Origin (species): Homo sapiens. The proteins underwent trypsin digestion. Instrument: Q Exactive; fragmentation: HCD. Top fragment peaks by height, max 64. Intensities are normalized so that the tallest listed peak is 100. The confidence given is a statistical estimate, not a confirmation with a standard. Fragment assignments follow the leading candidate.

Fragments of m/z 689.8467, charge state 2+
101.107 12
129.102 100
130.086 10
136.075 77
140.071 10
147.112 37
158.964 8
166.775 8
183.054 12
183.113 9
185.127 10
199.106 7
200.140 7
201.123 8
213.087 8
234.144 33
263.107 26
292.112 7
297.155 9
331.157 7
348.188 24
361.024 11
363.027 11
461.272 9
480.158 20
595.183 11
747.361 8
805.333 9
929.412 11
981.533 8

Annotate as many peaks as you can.
ion	m/z
y1	147.112
y2	234.144
y3	348.188
y4	461.272
b2	200.140
b7	805.333
y1-H2O	129.102
y1-NH3	130.086
y3-NH3	331.157
b2-NH3	183.113
b3-H2O	297.155
a1	101.107

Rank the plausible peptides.
#1 KADLDM[+15.9949]DLLNSK | near certain